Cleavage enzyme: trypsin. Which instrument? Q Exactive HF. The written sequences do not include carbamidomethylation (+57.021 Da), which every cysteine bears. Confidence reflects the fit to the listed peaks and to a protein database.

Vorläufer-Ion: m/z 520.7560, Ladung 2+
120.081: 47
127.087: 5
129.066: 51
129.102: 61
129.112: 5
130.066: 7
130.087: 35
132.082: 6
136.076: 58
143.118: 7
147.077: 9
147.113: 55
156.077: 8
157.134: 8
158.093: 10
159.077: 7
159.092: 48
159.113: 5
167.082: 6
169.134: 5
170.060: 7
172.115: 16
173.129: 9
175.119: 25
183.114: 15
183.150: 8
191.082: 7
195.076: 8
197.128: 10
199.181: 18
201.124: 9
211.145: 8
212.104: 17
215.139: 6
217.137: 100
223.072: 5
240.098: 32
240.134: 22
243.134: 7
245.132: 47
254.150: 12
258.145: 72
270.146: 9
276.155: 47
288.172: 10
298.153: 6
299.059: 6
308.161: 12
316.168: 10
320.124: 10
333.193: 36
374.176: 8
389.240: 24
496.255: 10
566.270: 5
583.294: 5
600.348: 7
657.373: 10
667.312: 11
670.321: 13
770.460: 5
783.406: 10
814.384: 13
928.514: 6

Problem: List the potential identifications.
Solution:
#1 EQLSSYWK (almost certain)

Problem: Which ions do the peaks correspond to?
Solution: 147.113 -> y1, 333.193 -> y2, 496.255 -> y3, 583.294 -> y4, 670.321 -> y5, 783.406 -> y6, 129.102 -> y1-H2O, 130.087 -> y1-NH3, 316.168 -> y2-NH3, 240.098 -> b2-H2O, 136.076 -> immonium Y, 159.092 -> immonium W

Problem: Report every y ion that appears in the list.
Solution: y1, y2, y3, y4, y5 and y6.

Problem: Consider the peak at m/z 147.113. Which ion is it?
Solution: m/z 147.113 = y1; the last residue (K), charge 1+.

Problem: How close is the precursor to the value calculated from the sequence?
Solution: Calculation gives m/z 520.7560, hence an error of 0.0 ppm.

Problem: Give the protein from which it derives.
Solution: UPF0597 protein PMI0145 (PMI0145, B4EU83, Proteus mirabilis), residues 3 to 10.